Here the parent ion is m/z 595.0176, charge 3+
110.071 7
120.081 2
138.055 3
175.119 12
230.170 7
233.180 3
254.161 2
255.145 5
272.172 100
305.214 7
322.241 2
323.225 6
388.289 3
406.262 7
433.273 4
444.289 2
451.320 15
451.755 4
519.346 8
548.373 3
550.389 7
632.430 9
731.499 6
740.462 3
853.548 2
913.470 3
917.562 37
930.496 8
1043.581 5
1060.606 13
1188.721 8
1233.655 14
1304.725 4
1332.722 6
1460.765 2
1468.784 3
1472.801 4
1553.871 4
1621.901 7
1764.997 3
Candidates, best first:
  (+304.21)-RPENELW(+3.99)VK(+304.21) - 0.90
PTMs: a TMTpro tag on the N-terminus, oxidation to kynurenine on W7 and a TMTpro tag on K9 | Molecular formula: C68[13C]14H133N17[15N]4O22 | Monoisotopic mass: 1782.0285 Da | Explained intensity: 21% | Backbone bonds with an ion: 4 of 8 | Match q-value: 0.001 | Organism: Mus musculus
Identified fragments:
110.071 7 unassigned
120.081 2 unassigned
138.055 3 unassigned
175.119 12 unassigned
230.170 7 unassigned
233.180 3 unassigned
254.161 2 unassigned
255.145 5 unassigned
272.172 100 unassigned
305.214 7 tag ion
322.241 2 unassigned
323.225 6 unassigned
388.289 3 unassigned
406.262 7 unassigned
433.273 4 unassigned
444.289 2 unassigned
451.320 15 y1
451.755 4 unassigned
519.346 8 unassigned
548.373 3 unassigned
550.389 7 y2
632.430 9 unassigned
731.499 6 unassigned
740.462 3 y3
853.548 2 y4
913.470 3 b5-NH3
917.562 37 unassigned
930.496 8 b5
1043.581 5 b6
1060.606 13 unassigned
1188.721 8 unassigned
1233.655 14 b7
1304.725 4 y8-H2O
1332.722 6 b8
1460.765 2 unassigned
1468.784 3 unassigned
1472.801 4 unassigned
1553.871 4 unassigned
1621.901 7 unassigned
1764.997 3 unassigned

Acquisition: Species of origin: Mus musculus. Proteins were cut into peptides with trypsin. The instrument in this experiment was Orbitrap Fusion Lumos.